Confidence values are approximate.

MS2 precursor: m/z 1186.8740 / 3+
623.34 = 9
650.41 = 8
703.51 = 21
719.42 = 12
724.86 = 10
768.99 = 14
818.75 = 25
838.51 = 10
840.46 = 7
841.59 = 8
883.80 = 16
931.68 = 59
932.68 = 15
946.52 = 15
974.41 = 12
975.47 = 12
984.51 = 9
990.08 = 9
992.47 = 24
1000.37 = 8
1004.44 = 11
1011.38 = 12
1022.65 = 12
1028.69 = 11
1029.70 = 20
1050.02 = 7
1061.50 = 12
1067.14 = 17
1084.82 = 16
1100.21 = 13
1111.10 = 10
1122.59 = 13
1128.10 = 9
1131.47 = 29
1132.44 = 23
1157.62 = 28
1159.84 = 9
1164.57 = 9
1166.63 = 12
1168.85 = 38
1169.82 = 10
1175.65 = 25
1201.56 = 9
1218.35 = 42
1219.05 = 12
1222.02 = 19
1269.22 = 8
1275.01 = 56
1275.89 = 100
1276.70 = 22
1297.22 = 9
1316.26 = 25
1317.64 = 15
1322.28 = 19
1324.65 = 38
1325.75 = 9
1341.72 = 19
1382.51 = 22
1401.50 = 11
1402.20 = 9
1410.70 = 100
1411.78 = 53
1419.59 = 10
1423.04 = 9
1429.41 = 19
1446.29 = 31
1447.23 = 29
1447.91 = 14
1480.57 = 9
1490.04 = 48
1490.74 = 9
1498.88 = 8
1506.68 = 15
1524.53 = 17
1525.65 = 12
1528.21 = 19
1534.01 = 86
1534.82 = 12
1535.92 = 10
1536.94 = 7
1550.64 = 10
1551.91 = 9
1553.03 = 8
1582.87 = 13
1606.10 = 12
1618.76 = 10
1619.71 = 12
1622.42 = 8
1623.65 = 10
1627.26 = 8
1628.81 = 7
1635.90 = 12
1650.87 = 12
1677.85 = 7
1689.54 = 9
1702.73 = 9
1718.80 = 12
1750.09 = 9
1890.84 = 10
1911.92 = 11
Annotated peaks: 719.42 y7 | 768.99 y15²⁺ | 1635.90 y16 | 1131.47 y22²⁺ | 1275.01 y25²⁺ | 1324.65 y26²⁺ | 1382.51 y27²⁺ | 1410.70 y28²⁺ | 1446.29 y29²⁺ | 1490.04 y30²⁺ | 1157.62 b24²⁺ | 1618.76 y16-NH3 | 992.47 b11-H2O | 1164.57 b13-H2O | 840.46 b18-H2O²⁺ | 1067.14 b23-H2O²⁺ | 931.68 y18²⁺ or y9 | 1619.71 y16-NH3+i
Peptide: SGYSVSSAGDVN(+0.98)GDGLDDLIVGAYQADPDNKSDAGK, 0.60; or SGYSVSSAGDVNGDGLDDLIVGAYQ(+0.98)ADPDNKSDAGK, 0.15
The site of the modification is ambiguous.

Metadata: Species listed for the study: Bathymodiolus thermophilus and Bathymodiolus azoricus. Conditions of this sample: material: gill tissue. The proteins underwent trypsin digestion. Fragment m/z values are accurate only to about 0.5.